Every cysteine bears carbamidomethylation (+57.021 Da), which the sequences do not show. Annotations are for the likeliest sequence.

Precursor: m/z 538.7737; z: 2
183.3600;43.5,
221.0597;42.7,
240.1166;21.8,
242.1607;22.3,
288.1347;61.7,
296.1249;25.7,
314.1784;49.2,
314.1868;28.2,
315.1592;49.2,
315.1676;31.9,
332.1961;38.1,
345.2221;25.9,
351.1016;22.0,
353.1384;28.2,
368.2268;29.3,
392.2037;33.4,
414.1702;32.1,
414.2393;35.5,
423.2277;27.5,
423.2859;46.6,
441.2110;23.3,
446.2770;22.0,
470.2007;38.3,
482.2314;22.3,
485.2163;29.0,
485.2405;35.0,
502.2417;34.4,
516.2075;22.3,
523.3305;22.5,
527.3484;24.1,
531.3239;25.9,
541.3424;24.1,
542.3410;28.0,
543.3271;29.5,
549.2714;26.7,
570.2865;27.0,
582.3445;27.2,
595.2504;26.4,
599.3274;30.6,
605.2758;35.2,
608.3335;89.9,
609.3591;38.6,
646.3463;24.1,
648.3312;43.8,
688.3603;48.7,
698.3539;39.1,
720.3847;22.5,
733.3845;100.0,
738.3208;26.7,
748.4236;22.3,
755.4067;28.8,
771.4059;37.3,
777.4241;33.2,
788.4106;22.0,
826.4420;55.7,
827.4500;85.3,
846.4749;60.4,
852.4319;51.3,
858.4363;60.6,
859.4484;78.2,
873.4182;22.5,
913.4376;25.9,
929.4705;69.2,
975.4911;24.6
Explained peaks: 332.1961 [y3 +QGK]; 608.3335 [y5 +YL]; 771.4059 [y6 +Y]; 858.4363 [y7 +S]; 929.4705 [y8 +A]; 873.4182 [b7]; 315.1676 [y3-NH3]; 288.1347 [b3-H2O]
Proposed peptide: FASYYLQGK (99%)
Elemental formula: C52H73N11O14 | Theoretical neutral mass: 1075.5338 Da | Error: -0.9 ppm | Bond coverage: 6 of 8 | Protein's organism: Schizosaccharomyces pombe | Precursor neutral mass: 1075.533 Da | Order taken from the database: Y5-L6, G8-K9

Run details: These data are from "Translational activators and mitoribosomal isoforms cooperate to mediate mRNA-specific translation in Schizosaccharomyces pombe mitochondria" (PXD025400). Biological source: Schizosaccharomyces pombe 927. The study identifies translational activators (Cbp7, Cbp8) and partners controlling Cytb and Cox1 synthesis in fission yeast mitochondria. cMyc-tagged Cbp7, Mrh5 and Ppr4 were immunoprecipitated from mitochondrial extracts, with an untagged wild type as control, and co-purifying proteins were identified by LC-MS/MS. Recorded for this sample: material: mitochondria; extract: anti-cMyc immunoprecipitate. Proteolysis: trypsin. Instrument of acquisition: timsTOF Pro.